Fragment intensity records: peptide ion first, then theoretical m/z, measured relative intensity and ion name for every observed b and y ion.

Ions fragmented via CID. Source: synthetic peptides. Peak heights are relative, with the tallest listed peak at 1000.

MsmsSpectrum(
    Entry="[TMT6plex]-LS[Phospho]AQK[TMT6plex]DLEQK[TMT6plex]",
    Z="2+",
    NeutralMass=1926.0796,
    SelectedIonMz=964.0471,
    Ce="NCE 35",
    peak_mz=[343.254, 376.276, 504.334, 510.253, 581.290, 609.877, 633.377, 673.906, 709.348, 712.384, 746.461, 776.413, 792.924, 861.488, 1066.606, 1181.633, 1218.746, 1294.717, 1346.804, 1417.842, 1423.760, 1551.818, 1584.840],
    intensity=[80, 110, 290, 30, 10, 20, 80, 30, 190, 10, 1000, 40, 70, 170, 70, 350, 130, 40, 70, 250, 110, 50, 20],
    label=["b(1)", "y(1)", "y(2)", "b(2)", "b(3)", "y(6)++", "y(3)", "y(7)++", "b(4)", "b(8)++", "y(4)", "b(9)++", "y(9)++", "y(5)", "b(5)", "b(6)", "y(6)", "b(7)", "y(7)", "y(8)", "b(8)", "b(9)", "y(9)"]
)

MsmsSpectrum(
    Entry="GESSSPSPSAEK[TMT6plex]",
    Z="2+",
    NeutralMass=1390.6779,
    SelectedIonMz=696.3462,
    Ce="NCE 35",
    peak_mz=[274.103, 376.276, 424.240, 448.167, 472.766, 505.318, 516.282, 559.798, 576.355, 603.314, 632.252, 663.387, 667.836, 729.305, 760.440, 816.337, 847.472, 887.374, 944.525, 1016.417, 1031.557],
    intensity=[20, 110, 20, 90, 360, 90, 150, 50, 80, 130, 90, 50, 10, 10, 480, 20, 70, 20, 1000, 50, 70],
    label=["b(3)", "y(1)", "y(6)++", "b(5)", "y(7)++", "y(2)", "y(8)++", "y(9)++", "y(3)", "y(10)++", "b(7)", "y(4)", "y(11)++", "b(8)", "y(5)", "b(9)", "y(6)", "b(10)", "y(7)", "b(11)", "y(8)"]
)

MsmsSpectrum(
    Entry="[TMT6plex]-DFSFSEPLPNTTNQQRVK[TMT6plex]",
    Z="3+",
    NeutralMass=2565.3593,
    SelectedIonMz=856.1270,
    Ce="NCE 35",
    peak_mz=[345.197, 376.276, 444.285, 475.344, 492.266, 501.306, 551.830, 579.298, 602.354, 631.445, 659.375, 707.902, 726.366, 759.504, 764.444, 813.398, 877.492, 887.562, 921.008, 942.441, 994.542, 1001.605, 1038.058, 1039.493, 1046.518, 1096.053, 1102.653, 1111.592, 1152.578, 1203.701, 1249.630, 1317.744, 1363.673, 1414.796, 1527.880, 1624.933],
    intensity=[130, 130, 10, 70, 90, 10, 40, 120, 50, 30, 20, 1000, 150, 30, 50, 550, 30, 30, 110, 570, 180, 60, 110, 120, 80, 50, 90, 130, 320, 50, 20, 30, 20, 250, 10, 60],
    label=["b(1)", "y(1)", "y(5)++", "y(2)", "b(2)", "y(6)++", "y(7)++", "b(3)", "y(8)++", "y(3)", "y(9)++", "y(10)++", "b(4)", "y(4)", "y(11)++", "b(5)", "y(13)++", "y(5)", "y(14)++", "b(6)", "y(15)++", "y(6)", "y(16)++", "b(7)", "b(16)++", "b(17)++", "y(7)", "y(17)++", "b(8)", "y(8)", "b(9)", "y(9)", "b(10)", "y(10)", "y(11)", "y(12)"]
)

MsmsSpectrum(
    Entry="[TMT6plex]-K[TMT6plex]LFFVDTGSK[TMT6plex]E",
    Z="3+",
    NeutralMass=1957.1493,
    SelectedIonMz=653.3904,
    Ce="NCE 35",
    peak_mz=[294.218, 350.760, 424.294, 497.828, 505.318, 547.362, 556.295, 587.428, 592.350, 604.876, 655.400, 683.910, 700.512, 727.426, 750.419, 847.581, 865.446, 964.515, 994.649, 1093.717, 1111.583, 1208.744, 1258.652, 1371.736],
    intensity=[70, 140, 420, 290, 70, 170, 30, 40, 90, 1000, 30, 60, 20, 40, 410, 60, 310, 110, 30, 30, 70, 30, 20, 10],
    label=["b(1)++", "b(2)++", "b(3)++", "b(4)++", "y(2)", "b(5)++", "y(8)++", "b(1)", "y(3)", "b(6)++", "b(7)++", "b(8)++", "b(2)", "b(9)++", "y(5)", "b(3)", "y(6)", "y(7)", "b(4)", "b(5)", "y(8)", "b(6)", "y(9)", "y(10)"]
)

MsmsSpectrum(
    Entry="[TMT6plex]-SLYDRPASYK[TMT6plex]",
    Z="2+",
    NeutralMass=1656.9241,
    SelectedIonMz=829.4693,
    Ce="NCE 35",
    peak_mz=[317.202, 376.276, 430.286, 475.785, 533.298, 539.339, 560.303, 593.350, 614.830, 626.371, 641.835, 671.372, 697.408, 708.377, 794.461, 864.478, 950.562, 1032.568, 1065.589, 1119.600, 1228.652, 1282.663, 1341.736],
    intensity=[40, 100, 60, 870, 10, 70, 10, 80, 20, 80, 50, 40, 70, 1000, 520, 180, 660, 40, 30, 30, 60, 60, 40],
    label=["b(1)", "y(1)", "b(2)", "y(6)++", "y(7)++", "y(2)", "b(8)++", "b(3)", "y(8)++", "y(3)", "b(9)++", "y(9)++", "y(4)", "b(4)", "y(5)", "b(5)", "y(6)", "b(7)", "y(7)", "b(8)", "y(8)", "b(9)", "y(9)"]
)

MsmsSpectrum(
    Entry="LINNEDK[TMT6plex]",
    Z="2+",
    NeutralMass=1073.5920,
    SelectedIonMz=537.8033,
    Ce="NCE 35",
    peak_mz=[227.175, 341.218, 367.698, 376.276, 424.719, 455.261, 481.261, 491.303, 584.304, 620.345, 699.331, 734.388, 848.431],
    intensity=[120, 120, 30, 430, 1000, 150, 80, 970, 330, 330, 120, 230, 530],
    label=["b(2)", "b(3)", "y(4)++", "y(1)", "y(5)++", "b(4)", "y(6)++", "y(2)", "b(5)", "y(3)", "b(6)", "y(4)", "y(5)"]
)